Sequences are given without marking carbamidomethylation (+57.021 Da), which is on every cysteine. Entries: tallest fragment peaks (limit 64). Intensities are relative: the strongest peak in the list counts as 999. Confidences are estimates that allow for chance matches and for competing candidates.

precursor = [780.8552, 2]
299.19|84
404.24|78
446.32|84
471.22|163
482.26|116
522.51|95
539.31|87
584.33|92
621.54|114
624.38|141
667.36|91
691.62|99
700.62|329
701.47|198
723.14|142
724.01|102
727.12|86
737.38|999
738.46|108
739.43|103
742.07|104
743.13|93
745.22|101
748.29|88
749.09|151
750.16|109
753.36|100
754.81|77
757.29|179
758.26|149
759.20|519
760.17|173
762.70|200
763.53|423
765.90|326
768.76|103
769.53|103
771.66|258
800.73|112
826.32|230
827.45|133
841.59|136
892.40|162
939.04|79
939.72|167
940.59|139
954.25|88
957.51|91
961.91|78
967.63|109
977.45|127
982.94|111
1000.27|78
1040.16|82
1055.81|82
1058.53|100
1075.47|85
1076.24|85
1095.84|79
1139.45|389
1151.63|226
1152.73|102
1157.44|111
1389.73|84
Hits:
- (carb)-QELGIEDETVGQEA | 40%
Precursor neutral mass: 1559.696 Da
Assignments: b(10)-H2O (1139.45) | p-H2O^2 (771.66) | b(4) (471.22) | y(9) (977.45) | b(10) (1157.44) | b(9) (1058.53) | b(5) (584.33) | b(8) (957.51) | y(13) (1389.73) | y(4) (404.24)

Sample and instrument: The sample originates from Bacillus subtilis subsp. subtilis str. 168. Sample details: strain: 168 trp+; material: cells; extract: Lys-C digest; method: LTQ Orbitrap Elite, CID. Note that fragmentation was by CID. Fragments were measured at unit resolution, so match them within 0.5 m/z.